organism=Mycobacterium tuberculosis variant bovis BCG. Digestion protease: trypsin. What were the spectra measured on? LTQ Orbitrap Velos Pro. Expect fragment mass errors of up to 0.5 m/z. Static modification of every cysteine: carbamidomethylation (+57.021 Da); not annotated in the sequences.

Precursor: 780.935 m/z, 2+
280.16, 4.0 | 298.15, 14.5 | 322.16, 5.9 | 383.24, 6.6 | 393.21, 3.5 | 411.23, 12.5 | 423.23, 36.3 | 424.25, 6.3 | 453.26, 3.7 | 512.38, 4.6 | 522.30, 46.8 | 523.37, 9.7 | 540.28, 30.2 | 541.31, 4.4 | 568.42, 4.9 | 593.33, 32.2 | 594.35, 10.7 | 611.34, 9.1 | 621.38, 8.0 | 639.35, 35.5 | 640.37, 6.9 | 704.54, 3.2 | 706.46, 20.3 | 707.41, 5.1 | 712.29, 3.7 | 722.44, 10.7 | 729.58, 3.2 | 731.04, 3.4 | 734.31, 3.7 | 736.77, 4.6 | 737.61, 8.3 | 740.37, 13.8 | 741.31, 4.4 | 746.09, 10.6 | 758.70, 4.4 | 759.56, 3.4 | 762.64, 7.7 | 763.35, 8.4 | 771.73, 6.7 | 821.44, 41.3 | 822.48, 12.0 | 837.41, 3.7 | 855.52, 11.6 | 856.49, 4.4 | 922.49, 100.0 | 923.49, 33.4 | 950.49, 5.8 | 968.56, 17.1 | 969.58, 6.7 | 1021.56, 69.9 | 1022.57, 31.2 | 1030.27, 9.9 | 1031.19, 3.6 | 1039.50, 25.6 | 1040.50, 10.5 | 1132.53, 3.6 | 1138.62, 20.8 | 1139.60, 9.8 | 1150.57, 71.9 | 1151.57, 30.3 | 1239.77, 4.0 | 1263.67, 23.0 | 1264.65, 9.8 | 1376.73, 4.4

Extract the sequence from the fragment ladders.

Precursor at m/z 780.935 and 2+, hence neutral mass 1559.855 Da.

Reading from the C-terminal end, the y series starts at water plus a proton (19.018):
y2 322.16: +303.14 = a mass that would fit F + R, or M(+15.99) + R
y3 423.23: +101.07 = T
y4 522.30: +99.07 = V
y5 593.33: +71.03 = A
y6 706.46: +113.13 = L/I
y7 821.44: +114.98 = D
y8 922.49: +101.05 = T
y9 1021.56: +99.07 = V
y10 1150.57: +129.01 = E
y11 1263.67: +113.10 = L/I
y12 1376.73: +113.06 = L/I
From the last y ion up to MH+: 184.13 = a mass that would fit A + L/I, or P + S

Take a proton (1.007) as the start and read the b series from the N-terminus:
b 298.15: +297.14 = a mass that would fit C(+57.02) + H
b 411.23: +113.08 = L/I
b 540.28: +129.05 = E
b 639.35: +99.07 = V
b 740.37: +101.02 = T
b 855.52: +115.15 = D
b 968.56: +113.04 = L/I
b 1039.50: +70.94 = A
b 1138.62: +99.12 = V
b 1239.77: +101.15 = T
From the last b ion to the whole peptide (MH+ - H2O): 303.08 = a mass that would fit F + R, or M(+15.99) + R

Reading, N- to C-terminus: <gap 184.13>LLEVTDLAVT<gap 303.14> (unresolved stretches are given as masses). Mass does not tell L from I, so L stands for either.

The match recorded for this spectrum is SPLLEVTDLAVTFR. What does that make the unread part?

- SP: calculated 184.085, observed 184.13
- FR: calculated 303.170, observed 303.14
Whole peptide: calculated 1559.856 Da, measured 1559.855.

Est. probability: 99%
Peak annotations: b3-H2O = 280.16 | b3 = 298.15 | y2 = 322.16 | a4 = 383.24 | b4-H2O = 393.21 | b4 = 411.23 | y3 = 423.23 | y3 isotope = 424.25 | a5 = 512.38 | y4 = 522.30 | y4 isotope = 523.37 | b5 = 540.28 | b5 isotope = 541.31 | y5 = 593.33 | y5 isotope = 594.35 | a6 = 611.34 | b6-H2O = 621.38 | b6 = 639.35 | b6 isotope = 640.37 | y6 = 706.46 | y6 isotope = 707.41 | b7-H2O = 722.44 | y13^2 = 737.61 | b7 = 740.37 | b7 isotope = 741.31 | y7 = 821.44 | y7 isotope = 822.48 | b8-H2O = 837.41 | b8 = 855.52 | b8 isotope = 856.49 | y8 = 922.49 | y8 isotope = 923.49 | b9-H2O = 950.49 | b9 = 968.56 | b9 isotope = 969.58 | y9 = 1021.56 | y9 isotope = 1022.57 | b10 = 1039.50 | b10 isotope = 1040.50 | y10-H2O = 1132.53 | b11 = 1138.62 | b11 isotope = 1139.60 | y10 = 1150.57 | y10 isotope = 1151.57 | b12 = 1239.77 | y11 = 1263.67 | y11 isotope = 1264.65 | y12 = 1376.73